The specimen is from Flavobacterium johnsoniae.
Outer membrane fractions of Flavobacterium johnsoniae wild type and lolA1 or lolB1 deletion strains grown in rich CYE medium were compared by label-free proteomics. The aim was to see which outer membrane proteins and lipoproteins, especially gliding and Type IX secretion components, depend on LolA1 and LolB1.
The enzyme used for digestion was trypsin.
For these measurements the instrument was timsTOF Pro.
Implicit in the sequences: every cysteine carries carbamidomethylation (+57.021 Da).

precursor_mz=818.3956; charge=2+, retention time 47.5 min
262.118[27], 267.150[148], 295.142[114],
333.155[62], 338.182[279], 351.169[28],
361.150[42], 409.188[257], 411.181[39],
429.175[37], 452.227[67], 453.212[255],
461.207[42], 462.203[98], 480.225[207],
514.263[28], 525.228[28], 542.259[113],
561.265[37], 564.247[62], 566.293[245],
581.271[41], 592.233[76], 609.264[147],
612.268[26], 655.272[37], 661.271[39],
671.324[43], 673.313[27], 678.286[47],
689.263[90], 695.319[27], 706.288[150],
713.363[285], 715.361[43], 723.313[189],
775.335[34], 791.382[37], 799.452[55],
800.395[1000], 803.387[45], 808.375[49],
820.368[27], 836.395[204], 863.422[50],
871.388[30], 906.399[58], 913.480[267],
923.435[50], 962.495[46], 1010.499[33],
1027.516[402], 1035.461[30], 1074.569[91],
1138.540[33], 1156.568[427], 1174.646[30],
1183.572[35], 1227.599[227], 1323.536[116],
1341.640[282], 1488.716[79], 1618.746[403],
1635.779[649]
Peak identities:
338.182: y2
453.212: y3
566.293: y4
713.363: y5
800.395: y6
913.480: y7
1027.516: y8
514.263: y8²⁺
1156.568: y9
1227.599: y10
1341.640: y11
671.324: y11²⁺
1488.716: y12
295.142: b2
409.188: b3
480.225: b4
609.264: b5
723.313: b6
836.395: b7
923.435: b8
1183.572: b10
1010.499: y8-NH3
1138.540: y9-H2O
592.233: b5-NH3
706.288: b6-NH3
906.399: b8-NH3
267.150: a2
452.227: a4
581.271: a5
695.319: a6
1635.779: precursor
262.118: internal-FN
333.155: internal-FNA
429.175: internal-NAEN
Sequences that fit:
  FFNAENISFIDYR | 0.99
Modified residues: none
Molecular formula: C77H106N18O22
Explained intensity: 78%
Backbone bonds with an ion: 11 of 12
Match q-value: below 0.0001